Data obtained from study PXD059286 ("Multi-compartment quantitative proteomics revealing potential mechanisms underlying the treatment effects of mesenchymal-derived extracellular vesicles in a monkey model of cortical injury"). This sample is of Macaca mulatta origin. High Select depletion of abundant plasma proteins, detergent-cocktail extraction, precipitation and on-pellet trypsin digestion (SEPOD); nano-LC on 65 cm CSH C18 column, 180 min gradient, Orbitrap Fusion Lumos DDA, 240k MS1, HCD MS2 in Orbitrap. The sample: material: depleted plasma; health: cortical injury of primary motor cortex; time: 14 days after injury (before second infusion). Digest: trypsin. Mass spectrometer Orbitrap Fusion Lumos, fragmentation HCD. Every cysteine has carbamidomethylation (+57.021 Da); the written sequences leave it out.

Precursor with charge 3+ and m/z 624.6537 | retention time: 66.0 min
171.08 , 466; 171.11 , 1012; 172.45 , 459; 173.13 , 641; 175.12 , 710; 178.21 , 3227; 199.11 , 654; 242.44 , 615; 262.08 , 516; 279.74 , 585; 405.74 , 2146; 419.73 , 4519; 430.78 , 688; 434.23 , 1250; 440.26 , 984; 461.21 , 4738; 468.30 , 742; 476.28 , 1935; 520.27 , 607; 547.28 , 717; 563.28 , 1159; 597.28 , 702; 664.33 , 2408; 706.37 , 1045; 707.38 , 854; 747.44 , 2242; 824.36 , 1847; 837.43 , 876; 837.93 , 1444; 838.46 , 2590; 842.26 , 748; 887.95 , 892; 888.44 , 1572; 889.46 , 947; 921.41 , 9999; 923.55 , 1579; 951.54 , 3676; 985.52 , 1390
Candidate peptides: {"PTIRPICLPCTEGTTR": 0.99}
Modified residues: only the fixed ones
Stretches of unproven order: I3-R4, P5-C7, G13-T15
Identified fragments:
y1 +R: 175.12
y4 +GTT: 434.23
y5 +E: 563.28
y6 +T: 664.33
y7 +C: 824.36
y8 +P: 921.41
y8²⁺: 461.21
y14²⁺: 837.43
y15²⁺ +T: 887.95
b2 +PT: 199.11
b4 +IR: 468.30
b7 +PIC: 838.46
b7²⁺: 419.73
b8 +L: 951.54
b8²⁺: 476.28
a2: 171.11
a8: 923.55
int CT: 262.08
y14²⁺ M+1: 837.93
y15²⁺ M+1: 888.44